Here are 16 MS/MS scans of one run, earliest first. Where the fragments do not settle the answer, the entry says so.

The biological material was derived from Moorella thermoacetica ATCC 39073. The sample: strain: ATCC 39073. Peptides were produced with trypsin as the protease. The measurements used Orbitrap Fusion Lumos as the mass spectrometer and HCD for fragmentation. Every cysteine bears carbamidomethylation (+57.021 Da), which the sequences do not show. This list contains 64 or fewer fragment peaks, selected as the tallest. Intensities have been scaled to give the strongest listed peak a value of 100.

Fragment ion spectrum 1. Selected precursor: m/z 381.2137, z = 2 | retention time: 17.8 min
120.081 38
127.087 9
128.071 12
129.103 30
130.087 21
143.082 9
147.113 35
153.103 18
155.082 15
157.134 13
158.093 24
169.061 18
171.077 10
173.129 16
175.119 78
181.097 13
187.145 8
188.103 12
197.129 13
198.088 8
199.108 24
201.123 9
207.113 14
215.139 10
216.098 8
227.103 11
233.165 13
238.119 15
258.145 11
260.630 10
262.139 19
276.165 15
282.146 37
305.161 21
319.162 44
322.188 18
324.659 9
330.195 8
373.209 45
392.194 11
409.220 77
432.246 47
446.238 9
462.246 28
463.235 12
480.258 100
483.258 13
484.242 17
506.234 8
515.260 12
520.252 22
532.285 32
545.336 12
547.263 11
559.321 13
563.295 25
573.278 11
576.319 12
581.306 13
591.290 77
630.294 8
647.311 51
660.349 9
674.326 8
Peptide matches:
#1 NTILGDK with an M+1 precursor (prob. 90%)
Formula: C32H57N9O12 | Order not fixed by the main ion series: N1-T2
Peak labels: y1-H2O at 129.103; y1-NH3 at 130.087; y1 at 147.113; a2 at 188.103; b2-H2O at 198.088; b2 at 216.098; y2 at 262.139; y3 at 319.162; y4 at 432.246; y5 at 545.336

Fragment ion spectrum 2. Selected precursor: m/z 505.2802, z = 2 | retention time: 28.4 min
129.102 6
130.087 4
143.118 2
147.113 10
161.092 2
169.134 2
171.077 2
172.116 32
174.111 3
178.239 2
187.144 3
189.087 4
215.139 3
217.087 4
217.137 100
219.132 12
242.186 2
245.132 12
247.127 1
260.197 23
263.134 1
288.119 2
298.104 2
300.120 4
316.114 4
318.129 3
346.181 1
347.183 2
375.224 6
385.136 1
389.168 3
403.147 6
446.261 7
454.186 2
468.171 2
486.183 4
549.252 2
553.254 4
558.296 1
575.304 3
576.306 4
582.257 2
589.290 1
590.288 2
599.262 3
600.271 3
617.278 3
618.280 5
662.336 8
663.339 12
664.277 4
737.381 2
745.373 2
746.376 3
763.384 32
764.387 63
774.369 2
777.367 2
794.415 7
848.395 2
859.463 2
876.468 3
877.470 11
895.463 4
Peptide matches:
#1 ITGSYVNVR with an M+1 precursor (prob. 35%)
Peak labels: a2 at 187.144; b2 at 215.139; y6 at 737.381; y7 at 794.415; y8 at 895.463

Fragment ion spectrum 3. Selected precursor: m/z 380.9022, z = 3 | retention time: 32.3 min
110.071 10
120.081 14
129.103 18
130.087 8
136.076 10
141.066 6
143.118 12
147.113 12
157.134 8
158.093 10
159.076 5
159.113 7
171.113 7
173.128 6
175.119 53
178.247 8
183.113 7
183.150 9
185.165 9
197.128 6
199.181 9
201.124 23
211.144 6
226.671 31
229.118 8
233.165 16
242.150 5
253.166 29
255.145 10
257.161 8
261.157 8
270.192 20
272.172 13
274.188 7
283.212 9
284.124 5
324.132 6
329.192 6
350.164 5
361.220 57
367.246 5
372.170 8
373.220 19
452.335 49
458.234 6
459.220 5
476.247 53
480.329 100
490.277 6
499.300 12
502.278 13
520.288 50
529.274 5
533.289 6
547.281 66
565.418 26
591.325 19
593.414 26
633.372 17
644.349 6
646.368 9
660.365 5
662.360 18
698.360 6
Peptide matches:
#1 LRPLIADSVR with an M+1 precursor (prob. 99%)
Formula: C50H90N16O14 | Order not fixed by the main ion series: L1-R2
Peak labels: y1-NH3 at 158.093; y1 at 175.119; int. PL-CO at 183.150; int. PL at 211.144; b2-NH3 at 253.166; y2-NH3 at 257.161; b2 at 270.192; y2 at 274.188; y3 at 361.220; b3 at 367.246; a4 at 452.335; y4-H2O at 458.234; y4-NH3 at 459.220; y4 at 476.247; b4 at 480.329; y5-H2O at 529.274; y5 at 547.281; a5 at 565.418; b5 at 593.414; y6 at 660.365

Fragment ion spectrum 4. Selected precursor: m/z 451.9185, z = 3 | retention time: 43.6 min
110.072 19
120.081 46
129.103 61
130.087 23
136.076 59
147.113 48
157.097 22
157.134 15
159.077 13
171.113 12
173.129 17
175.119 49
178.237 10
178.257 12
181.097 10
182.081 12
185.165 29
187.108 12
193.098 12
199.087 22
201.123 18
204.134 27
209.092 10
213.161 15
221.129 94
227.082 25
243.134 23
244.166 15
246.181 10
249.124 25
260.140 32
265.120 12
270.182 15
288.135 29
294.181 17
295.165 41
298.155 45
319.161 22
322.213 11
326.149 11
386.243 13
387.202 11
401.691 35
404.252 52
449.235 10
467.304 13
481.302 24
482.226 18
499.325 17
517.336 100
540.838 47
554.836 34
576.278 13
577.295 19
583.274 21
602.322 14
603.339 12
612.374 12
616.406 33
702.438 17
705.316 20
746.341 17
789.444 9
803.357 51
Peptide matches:
#1 MPHLLIAGATGSGK with an M+1 precursor (prob. 70%)
Peak labels: immonium H at 110.072; y1-H2O at 129.103; y1-NH3 at 130.087; y1 at 147.113; y2-NH3 at 187.108; y2 at 204.134; y5 at 449.235; y7 at 577.295

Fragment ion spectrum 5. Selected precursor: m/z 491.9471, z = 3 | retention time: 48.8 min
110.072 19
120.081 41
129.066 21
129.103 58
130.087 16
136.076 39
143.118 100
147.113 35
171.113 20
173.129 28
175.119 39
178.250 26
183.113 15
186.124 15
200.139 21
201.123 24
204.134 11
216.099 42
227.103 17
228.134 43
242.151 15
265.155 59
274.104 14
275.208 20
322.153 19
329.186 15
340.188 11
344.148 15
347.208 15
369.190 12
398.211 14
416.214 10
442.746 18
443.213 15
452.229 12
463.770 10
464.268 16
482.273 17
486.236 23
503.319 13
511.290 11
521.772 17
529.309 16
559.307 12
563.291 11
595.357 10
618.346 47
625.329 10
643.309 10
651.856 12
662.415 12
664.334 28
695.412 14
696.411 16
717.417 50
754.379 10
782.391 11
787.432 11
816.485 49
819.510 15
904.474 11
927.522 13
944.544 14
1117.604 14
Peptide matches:
#1 TNLSLQVVDEVKK with an M+1 precursor (prob. 90%)
Formula: C64H113N17O22 | Organism: Moorella thermoacetica | Order not fixed by the main ion series: T1-N2, E10-V11
Peak labels: y1-H2O at 129.103; y1-NH3 at 130.087; y1 at 147.113; b2 at 216.099; y2 at 275.208; b3 at 329.186; int. VDE at 344.148; b4 at 416.214; int. VVDE at 443.213; y8-H2O^2+ at 463.770; y8-H2O^2+ M+1 at 464.268; y4 at 503.319; b5-H2O at 511.290; y5 at 618.346; y6 at 717.417; y7 at 816.485; y8-NH3 at 927.522; y8 at 944.544

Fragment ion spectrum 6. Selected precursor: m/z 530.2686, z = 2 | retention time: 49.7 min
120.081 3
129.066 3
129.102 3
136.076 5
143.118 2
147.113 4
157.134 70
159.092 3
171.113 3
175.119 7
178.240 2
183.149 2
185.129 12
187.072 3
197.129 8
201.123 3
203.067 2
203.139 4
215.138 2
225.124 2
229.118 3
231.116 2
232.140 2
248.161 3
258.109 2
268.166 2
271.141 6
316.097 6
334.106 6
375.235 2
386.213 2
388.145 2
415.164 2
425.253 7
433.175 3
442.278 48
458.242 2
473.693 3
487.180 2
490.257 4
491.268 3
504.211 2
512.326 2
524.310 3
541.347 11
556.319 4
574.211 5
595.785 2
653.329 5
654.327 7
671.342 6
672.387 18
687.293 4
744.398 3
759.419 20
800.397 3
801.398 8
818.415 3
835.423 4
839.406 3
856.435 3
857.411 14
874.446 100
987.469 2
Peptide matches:
#1 VAISGQDADLA (prob. 60%)
Peak labels: a2 at 143.118; b2 at 171.113; y2-H2O at 185.129; y2 at 203.139; b6 at 556.319; b7-H2O at 653.329; b7-NH3 at 654.327; b7 at 671.342; b9-H2O at 839.406; b9 at 857.411

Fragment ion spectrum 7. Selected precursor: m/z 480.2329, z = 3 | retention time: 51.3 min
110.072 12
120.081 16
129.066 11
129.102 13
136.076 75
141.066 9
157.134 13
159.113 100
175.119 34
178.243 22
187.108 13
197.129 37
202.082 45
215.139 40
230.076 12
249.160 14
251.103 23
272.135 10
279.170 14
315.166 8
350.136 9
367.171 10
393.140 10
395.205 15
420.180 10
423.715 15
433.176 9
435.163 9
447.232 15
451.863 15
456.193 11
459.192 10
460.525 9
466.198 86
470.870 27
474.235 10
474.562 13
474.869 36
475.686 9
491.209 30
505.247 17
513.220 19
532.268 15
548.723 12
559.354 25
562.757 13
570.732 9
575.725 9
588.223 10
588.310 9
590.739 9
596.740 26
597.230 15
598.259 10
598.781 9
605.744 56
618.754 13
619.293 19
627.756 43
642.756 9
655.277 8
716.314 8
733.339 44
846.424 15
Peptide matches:
#1 EIADYLNSHGYR with an M+1 precursor (prob. 99%)
Formula: C63H92N18O21 | Organism: Neomoorella thermoacetica | Order not fixed by the main ion series: E1-A3, G10-Y11
Peak labels: immonium H at 110.072; immonium Y at 136.076; y1 at 175.119; a2 at 215.139; int. LNS at 315.166; int. ADY at 350.136; y6^2+ at 367.171; y3 at 395.205; y7^2+ at 423.715; y8^2+ at 505.247; y4 at 532.268; y9^2+ at 562.757; y5 at 619.293; y6-NH3 at 716.314; y6 at 733.339; y7 at 846.424

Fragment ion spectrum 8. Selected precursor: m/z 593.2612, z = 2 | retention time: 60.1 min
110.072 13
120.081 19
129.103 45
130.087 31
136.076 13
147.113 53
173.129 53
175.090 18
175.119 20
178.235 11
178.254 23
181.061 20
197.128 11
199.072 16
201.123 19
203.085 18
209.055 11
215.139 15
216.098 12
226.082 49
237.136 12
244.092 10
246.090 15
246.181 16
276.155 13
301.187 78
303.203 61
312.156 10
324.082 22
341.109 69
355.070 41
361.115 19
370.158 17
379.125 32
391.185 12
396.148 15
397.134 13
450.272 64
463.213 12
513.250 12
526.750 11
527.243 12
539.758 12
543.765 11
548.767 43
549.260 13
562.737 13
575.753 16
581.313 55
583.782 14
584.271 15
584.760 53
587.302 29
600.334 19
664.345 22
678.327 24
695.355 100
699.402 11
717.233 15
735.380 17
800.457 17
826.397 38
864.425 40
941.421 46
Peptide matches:
#1 ENDMNMFGVK with an M+1 precursor (prob. 99%)
Formula: C49H77N13O17S2 | Order not fixed by the main ion series: E1-N2
Peak labels: immonium F at 120.081; y1-H2O at 129.103; y1-NH3 at 130.087; y1 at 147.113; a2 at 216.098; b2-H2O at 226.082; b2 at 244.092; y2 at 246.181; y3 at 303.203; b3-H2O at 341.109; y4 at 450.272; y5 at 581.313; y6-NH3 at 678.327; y6 at 695.355; b6-H2O at 717.233; y7 at 826.397; y8 at 941.421

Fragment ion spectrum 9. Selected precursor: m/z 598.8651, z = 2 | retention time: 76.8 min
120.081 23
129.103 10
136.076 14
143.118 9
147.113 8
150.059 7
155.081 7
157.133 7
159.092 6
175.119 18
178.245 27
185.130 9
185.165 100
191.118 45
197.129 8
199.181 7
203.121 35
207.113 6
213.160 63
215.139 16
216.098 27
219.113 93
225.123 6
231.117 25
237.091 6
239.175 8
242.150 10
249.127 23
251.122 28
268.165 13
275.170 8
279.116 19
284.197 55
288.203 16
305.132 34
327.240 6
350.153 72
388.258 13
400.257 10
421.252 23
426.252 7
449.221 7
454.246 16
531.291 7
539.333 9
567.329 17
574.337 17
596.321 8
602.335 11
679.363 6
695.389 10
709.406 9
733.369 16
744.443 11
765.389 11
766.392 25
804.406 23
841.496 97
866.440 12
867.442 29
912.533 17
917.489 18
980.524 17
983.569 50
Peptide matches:
#1 VIAAPGLWLQK with an M+1 precursor (prob. 99%)
Formula: C58H94N14O13 | Order not fixed by the main ion series: V1-I2, G6-L7
Peak labels: y1-H2O at 129.103; y1 at 147.113; immonium W at 159.092; a2 at 185.165; b2 at 213.160; int. PGL at 268.165; y2 at 275.170; b3 at 284.197; y3 at 388.258; y7^2+ at 421.252; int. PGLW at 454.246; int. PGLWL at 567.329; y4 at 574.337; int. PGLWLQ at 695.389; y6 at 744.443; y7 at 841.496; y8 at 912.533; y9 at 983.569

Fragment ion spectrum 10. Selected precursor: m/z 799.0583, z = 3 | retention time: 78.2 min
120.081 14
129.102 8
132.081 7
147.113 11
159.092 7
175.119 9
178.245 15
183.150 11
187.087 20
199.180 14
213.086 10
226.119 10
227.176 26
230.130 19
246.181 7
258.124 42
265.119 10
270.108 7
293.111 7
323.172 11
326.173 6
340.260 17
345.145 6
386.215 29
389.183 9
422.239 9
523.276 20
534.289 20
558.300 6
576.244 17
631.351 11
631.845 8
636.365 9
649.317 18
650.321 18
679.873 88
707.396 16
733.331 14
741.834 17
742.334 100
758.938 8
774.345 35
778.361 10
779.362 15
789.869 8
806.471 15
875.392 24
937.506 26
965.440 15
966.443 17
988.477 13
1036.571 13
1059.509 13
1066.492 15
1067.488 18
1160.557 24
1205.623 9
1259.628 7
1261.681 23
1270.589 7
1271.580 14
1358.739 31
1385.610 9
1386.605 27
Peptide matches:
#1 AWFSQESSNPPQVMVALHPNR (prob. 99%)
Formula: C106H159N31O31S | Termini: one end was not made by the enzyme | Order not fixed by the main ion series: A1-W2, F3-N9, P11-Q12, P19-N20
Peak labels: immonium F at 120.081; immonium W at 159.092; y1 at 175.119; a2 at 230.130; b2 at 258.124; int. PPQ at 323.172; y3 at 386.215; int. PPQV at 422.239; y4 at 523.276; y11^2+ at 631.351; y5 at 636.365; y12^2+ at 679.873; y6 at 707.396; y7 at 806.471; y8 at 937.506; y9 at 1036.571; y11 at 1261.681; y12 at 1358.739

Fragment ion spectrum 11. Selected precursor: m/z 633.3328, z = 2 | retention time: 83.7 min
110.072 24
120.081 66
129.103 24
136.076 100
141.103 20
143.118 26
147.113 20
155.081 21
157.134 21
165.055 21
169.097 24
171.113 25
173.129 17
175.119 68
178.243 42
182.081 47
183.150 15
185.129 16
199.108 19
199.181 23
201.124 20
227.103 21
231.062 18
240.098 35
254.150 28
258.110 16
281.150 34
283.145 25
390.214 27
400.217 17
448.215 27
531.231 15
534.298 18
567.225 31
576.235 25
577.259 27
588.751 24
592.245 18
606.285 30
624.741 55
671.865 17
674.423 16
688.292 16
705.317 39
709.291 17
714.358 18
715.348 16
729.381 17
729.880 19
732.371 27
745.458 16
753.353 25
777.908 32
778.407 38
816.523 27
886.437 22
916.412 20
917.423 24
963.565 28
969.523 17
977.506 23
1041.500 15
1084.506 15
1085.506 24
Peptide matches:
#1 VAATAGNFPGVVY (prob. 70%)
Peak labels: immonium F at 120.081; immonium Y at 136.076; a2 at 143.118; b2 at 171.113; y1 at 182.081; int. PGV at 254.150; y2 at 281.150; y5 at 534.298; b8-H2O at 714.358; b8-NH3 at 715.348; b8 at 732.371; b10 at 886.437

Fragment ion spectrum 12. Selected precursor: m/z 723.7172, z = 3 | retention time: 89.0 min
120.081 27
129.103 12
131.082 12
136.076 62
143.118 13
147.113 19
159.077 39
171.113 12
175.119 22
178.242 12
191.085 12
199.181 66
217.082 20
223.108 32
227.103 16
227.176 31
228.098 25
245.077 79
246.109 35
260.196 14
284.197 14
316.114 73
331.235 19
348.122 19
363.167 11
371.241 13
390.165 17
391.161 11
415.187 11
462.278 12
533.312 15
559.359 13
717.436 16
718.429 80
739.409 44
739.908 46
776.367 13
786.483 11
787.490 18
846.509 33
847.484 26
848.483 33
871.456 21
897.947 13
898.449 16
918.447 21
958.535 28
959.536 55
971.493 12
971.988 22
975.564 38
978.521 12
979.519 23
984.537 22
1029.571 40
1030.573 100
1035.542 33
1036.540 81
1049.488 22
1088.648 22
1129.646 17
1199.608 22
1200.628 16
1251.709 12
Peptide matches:
#1 LLFSDDPEYIEKPGILYR with an M+1 precursor (prob. 99%)
Formula: C102H154N22O30 | Order not fixed by the main ion series: S4-D6, P7-E8, P13-Y17
Peak labels: immonium F at 120.081; immonium Y at 136.076; y1 at 175.119; a2 at 199.181; b2 at 227.176; int. GIL at 284.197; int. PEY at 390.165; y6 at 718.429; y12^2+ at 739.409; y12^2+ M+1 at 739.908; y7 at 846.509; y15^2+ at 897.947; y15^2+ M+1 at 898.449; y8-NH3 at 958.535; y8-NH3 M+1 at 959.536; y16^2+ at 971.493; y16^2+ M+1 at 971.988; y8 at 975.564; y9 at 1088.648; y10 at 1251.709

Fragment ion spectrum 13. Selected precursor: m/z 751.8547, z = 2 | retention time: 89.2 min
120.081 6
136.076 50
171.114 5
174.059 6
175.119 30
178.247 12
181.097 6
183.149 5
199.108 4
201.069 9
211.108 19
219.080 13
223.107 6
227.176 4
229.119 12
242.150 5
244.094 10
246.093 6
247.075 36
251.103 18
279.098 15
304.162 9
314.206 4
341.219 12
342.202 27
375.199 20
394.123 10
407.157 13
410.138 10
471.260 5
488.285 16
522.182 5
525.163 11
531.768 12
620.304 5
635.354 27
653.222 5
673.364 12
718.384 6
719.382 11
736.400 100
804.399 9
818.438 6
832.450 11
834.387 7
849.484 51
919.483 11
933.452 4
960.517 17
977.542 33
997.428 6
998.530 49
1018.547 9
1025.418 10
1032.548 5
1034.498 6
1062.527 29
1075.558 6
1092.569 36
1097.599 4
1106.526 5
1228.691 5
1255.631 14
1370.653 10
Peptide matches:
#1 MDYDQITFLAER with an M+1 precursor (prob. 99%)
Formula: C66H100N16O22S | Order not fixed by the main ion series: none
Peak labels: immonium F at 120.081; immonium Y at 136.076; y1 at 175.119; a2 at 219.080; int. QI at 242.150; int. DQ at 244.094; b2 at 247.075; int. DY-CO at 251.103; int. DY at 279.098; y2 at 304.162; y3 at 375.199; int. DYD at 394.123; int. YDQ at 407.157; b3 at 410.138; y4-NH3 at 471.260; y4 at 488.285; int. DYDQ at 522.182; b4 at 525.163; y5 at 635.354; b5 at 653.222; y6-H2O at 718.384; y6-H2O M+1 at 719.382; y6 at 736.400; y7-NH3 at 832.450; y7 at 849.484; y8-NH3 at 960.517; y8 at 977.542; y9 at 1092.569; y10 at 1255.631; y11 at 1370.653

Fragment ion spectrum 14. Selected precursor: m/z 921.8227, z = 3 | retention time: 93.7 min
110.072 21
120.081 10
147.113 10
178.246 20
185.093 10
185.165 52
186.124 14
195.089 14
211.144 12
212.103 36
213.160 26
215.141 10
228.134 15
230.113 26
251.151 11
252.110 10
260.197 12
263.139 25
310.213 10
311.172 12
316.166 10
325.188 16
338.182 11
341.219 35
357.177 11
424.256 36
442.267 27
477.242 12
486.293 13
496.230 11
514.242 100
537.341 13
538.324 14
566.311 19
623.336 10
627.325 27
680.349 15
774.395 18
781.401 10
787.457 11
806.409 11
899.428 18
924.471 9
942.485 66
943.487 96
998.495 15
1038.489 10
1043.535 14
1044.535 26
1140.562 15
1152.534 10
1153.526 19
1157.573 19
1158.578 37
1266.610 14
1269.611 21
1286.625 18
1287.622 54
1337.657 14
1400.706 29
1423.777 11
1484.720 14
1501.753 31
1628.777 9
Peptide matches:
#1 EADFVSLHVPLMPSTTHLISTPELK with an M+1 precursor (prob. 65%)
Peak labels: immonium H at 110.072; immonium F at 120.081; y1 at 147.113; y2 at 260.197; y4 at 486.293; y7 at 787.457; b8 at 899.428; b9 at 998.495; y13 at 1423.777

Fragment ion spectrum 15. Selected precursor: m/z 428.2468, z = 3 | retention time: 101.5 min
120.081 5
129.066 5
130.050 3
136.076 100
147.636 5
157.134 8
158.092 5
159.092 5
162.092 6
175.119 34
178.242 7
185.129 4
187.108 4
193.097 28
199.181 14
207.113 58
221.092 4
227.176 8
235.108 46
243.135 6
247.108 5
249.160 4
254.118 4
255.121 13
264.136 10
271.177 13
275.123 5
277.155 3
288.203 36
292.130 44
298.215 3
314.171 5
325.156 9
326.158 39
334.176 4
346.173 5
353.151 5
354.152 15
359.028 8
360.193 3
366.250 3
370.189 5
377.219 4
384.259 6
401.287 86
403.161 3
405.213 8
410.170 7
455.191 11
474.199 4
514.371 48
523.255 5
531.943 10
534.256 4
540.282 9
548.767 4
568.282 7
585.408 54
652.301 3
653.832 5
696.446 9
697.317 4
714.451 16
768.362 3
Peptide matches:
#1 YAGYLEALLIR with an M+1 precursor (prob. 99%)
Formula: C61H96N14O16 | Organism: Moorella thermoacetica | Order not fixed by the main ion series: Y1-A2
Peak labels: int. AG at 129.066; immonium Y at 136.076; int. AL-CO at 157.134; y1-NH3 at 158.092; y1 at 175.119; int. AL at 185.129; int. GY-CO at 193.097; int. LL-CO at 199.181; a2 at 207.113; int. GY at 221.092; int. LL at 227.176; b2 at 235.108; int. LE at 243.135; int. YL-CO at 249.160; a3 at 264.136; y2-NH3 at 271.177; int. YL at 277.155; y2 at 288.203; b3 at 292.130; int. ALL at 298.215; int. LEA at 314.171; int. GYL at 334.176; y3-NH3 at 384.259; y3 at 401.287; int. AGYL at 405.213; b4 at 455.191; y4 at 514.371; a5 at 540.282; b5 at 568.282; y5 at 585.408; y6-H2O at 696.446; b6 at 697.317; y6 at 714.451; b7 at 768.362

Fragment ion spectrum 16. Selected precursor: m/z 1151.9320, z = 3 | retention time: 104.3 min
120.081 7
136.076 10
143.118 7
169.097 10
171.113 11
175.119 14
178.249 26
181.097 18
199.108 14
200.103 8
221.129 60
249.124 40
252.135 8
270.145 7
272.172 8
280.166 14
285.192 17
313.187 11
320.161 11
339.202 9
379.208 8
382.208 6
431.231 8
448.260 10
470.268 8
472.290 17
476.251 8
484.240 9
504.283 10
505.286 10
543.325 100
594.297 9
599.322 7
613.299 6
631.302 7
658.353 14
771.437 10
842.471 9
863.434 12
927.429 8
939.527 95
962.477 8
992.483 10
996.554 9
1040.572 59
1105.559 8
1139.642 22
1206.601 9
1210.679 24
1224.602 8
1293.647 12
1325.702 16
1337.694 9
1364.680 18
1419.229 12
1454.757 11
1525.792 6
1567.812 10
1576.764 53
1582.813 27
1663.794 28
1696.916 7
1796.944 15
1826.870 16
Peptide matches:
#1 TFAPTVGEFLSQQHITLGAEDAVTPALDAPVTR with an M+1 precursor (prob. 60%)
#2 TFAPTVGEFLSQQ(deam)HITLGAEDAVTPALDAPVTR (prob. 20%)
#3 TFAPTVGEFLSQ(deam)QHITLGAEDAVTPALDAPVTR (prob. 20%)
A deamidated peptide is hard to tell from a heavier isotope of the unmodified one.
Peak labels (top candidate): immonium F at 120.081; int. LG-CO at 143.118; int. AP at 169.097; int. LG at 171.113; y1 at 175.119; int. PT-H2O at 181.097; int. PT at 199.108; a2 at 221.129; b2 at 249.124; int. APT-H2O at 252.135; int. APT at 270.145; b3 at 320.161; int. QHI at 379.208; y9^2+ at 470.268; y4 at 472.290; int. FLSQ at 476.251; int. PTVGE at 484.240; y5 at 543.325; b6-H2O at 599.322; y6 at 658.353; y7 at 771.437; y8 at 842.471; y9 at 939.527; y10 at 1040.572; y11 at 1139.642; y12 at 1210.679; y13 at 1325.702; y14 at 1454.757; y15 at 1525.792; y16 at 1582.813; y18 at 1796.944